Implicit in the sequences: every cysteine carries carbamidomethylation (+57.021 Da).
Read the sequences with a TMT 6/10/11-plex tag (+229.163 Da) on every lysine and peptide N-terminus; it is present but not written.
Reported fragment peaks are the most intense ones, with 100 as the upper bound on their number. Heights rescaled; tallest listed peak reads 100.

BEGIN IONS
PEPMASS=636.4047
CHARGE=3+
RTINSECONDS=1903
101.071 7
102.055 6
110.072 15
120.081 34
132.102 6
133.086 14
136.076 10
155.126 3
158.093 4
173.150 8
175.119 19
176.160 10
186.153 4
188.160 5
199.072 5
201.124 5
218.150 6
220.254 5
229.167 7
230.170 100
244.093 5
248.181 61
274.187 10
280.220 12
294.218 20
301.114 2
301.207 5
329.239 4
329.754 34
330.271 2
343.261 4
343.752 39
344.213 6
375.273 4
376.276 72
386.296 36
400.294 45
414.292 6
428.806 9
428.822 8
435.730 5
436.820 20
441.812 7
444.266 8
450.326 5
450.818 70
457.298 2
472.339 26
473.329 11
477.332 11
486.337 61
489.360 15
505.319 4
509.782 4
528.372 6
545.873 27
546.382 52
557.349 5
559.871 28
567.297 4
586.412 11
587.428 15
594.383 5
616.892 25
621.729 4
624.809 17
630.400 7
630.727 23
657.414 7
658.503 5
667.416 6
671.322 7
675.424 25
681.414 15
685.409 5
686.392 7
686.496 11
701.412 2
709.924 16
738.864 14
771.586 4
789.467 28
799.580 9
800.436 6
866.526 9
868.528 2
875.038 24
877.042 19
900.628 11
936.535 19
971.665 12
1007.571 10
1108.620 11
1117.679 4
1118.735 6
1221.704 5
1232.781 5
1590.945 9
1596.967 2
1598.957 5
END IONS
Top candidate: KVREYQVGIK (0.90)
PTMs: only the fixed ones
Mass error: -2.6 ppm
Matched intensity: 29%
Source protein: Transcriptional enhancer factor TEF-5 (TEAD3, Q99594)
Observed mass: 1906.192 Da
What each peak is: 101.07 is Imm-Q, 102.06 is Imm-E, 136.08 is Imm-Y, 230.17 is cleaved tag, 294.22 is b_1²⁺, 343.75 is b_2²⁺, 376.28 is y_1, 489.36 is y_2, 528.37 is y_3-H2O, 546.38 is y_3, 587.43 is b_1, 630.40 is precursor-H2O³⁺, 630.73 is precursor-NH3³⁺, 658.50 is a_2, 681.41 is b_7²⁺, 686.50 is b_2, 701.41 is b_8-NH3²⁺, 709.92 is b_8²⁺, 1117.68 is b_5-NH3

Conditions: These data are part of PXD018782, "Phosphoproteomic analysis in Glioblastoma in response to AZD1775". Species: Homo sapiens. Protein cleavage by trypsin. Fragment ions were generated by HCD.